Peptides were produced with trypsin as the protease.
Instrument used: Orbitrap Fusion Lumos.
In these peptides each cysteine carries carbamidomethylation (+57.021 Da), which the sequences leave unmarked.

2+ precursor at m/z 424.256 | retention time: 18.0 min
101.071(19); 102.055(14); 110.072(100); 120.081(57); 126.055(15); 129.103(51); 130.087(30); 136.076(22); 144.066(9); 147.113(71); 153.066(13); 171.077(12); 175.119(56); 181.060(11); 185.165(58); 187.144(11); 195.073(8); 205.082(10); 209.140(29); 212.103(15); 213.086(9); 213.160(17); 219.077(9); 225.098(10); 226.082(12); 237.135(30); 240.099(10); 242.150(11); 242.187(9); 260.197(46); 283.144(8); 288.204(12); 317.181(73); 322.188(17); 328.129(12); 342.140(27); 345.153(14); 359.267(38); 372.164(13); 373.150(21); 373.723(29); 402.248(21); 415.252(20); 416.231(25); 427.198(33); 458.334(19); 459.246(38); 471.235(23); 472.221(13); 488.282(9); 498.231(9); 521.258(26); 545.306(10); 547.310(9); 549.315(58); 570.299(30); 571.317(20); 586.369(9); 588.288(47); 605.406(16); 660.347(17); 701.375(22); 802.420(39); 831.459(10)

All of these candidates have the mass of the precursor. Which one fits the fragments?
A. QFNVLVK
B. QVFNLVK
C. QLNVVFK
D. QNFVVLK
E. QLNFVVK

D: QNFVVLK.

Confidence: 0.99
Interpreted peaks: {"101.071": "a_1", "120.081": "immonium F", "129.103": "y_1-H2O", "130.087": "y_1-NH3", "147.113": "y_1", "225.098": "b_2-H2O", "226.082": "b_2-NH3", "242.187": "y_2-H2O", "260.197": "y_2", "359.267": "y_3", "372.164": "b_3-H2O", "373.150": "b_3-NH3", "415.252": "prec-H2O++", "458.334": "y_4", "471.235": "b_4-H2O", "472.221": "b_4-NH3", "570.299": "b_5-H2O", "605.406": "y_5"}
Further peaks fit a co-eluting peptide: VLQETIEHFR (3+, m/z 424.56): y_1 175.119, b_2 213.160, y_2 322.188, y_3 459.246, y_4 588.288, y_5 701.375, y_6 802.420